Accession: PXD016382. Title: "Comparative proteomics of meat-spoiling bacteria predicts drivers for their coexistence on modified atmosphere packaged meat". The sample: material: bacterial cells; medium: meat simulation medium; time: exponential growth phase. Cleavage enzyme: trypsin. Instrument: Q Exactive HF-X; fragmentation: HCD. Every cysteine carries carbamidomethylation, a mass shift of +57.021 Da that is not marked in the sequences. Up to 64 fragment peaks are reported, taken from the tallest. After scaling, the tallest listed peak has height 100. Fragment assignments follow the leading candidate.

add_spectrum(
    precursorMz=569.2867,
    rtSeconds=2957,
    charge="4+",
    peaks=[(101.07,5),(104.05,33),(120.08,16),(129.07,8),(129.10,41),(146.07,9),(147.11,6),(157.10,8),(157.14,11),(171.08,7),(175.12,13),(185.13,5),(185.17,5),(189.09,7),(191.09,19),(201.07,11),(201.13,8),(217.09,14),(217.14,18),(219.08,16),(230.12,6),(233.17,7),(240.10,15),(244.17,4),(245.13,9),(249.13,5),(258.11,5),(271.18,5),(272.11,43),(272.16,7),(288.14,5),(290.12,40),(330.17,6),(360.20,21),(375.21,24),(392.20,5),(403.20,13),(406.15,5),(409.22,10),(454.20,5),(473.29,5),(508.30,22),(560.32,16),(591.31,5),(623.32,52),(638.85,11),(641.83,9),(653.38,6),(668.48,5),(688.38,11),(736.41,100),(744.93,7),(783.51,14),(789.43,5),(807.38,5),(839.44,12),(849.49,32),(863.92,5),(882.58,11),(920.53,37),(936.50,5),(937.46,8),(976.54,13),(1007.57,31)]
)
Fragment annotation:
175.12	y1
360.20	y3
473.29	y4
560.32	y5
688.38	y6
789.43	y7
936.50	y8
807.38	y13++
863.92	y14++
937.46	y15++
157.10	b2
288.14	b3
129.10	a2
392.20	MLF internal
101.07	Imm-Q
104.05	Imm-M
120.08	Imm-F
ID: GVMLFICHDHQFTQSLANR
How sure: 0.99
Not ruled out: none close
Calculated monoisotopic mass: 2273.0834 Da; Error: +15.1 ppm; Share of listed intensity explained: 22%; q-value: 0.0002; From protein: ABC transporter ATP-binding protein (ykpA, A0A1D2KY73); Protein positions: 487-505; Species: Brochothrix thermosphacta; Observed mass: 2273.118 Da; Order taken from the database: G1-V2, C7-Q11, A17-N18
Likely co-fragmented peptide: MSAIIDVYAR, 2+, precursor 569.81. Ions: b2 219.08, b3 290.12, b4 403.20, y3 409.22, y4 508.30, y5 623.32, y6 736.41, y7 849.49, y8 920.53, y9 1007.57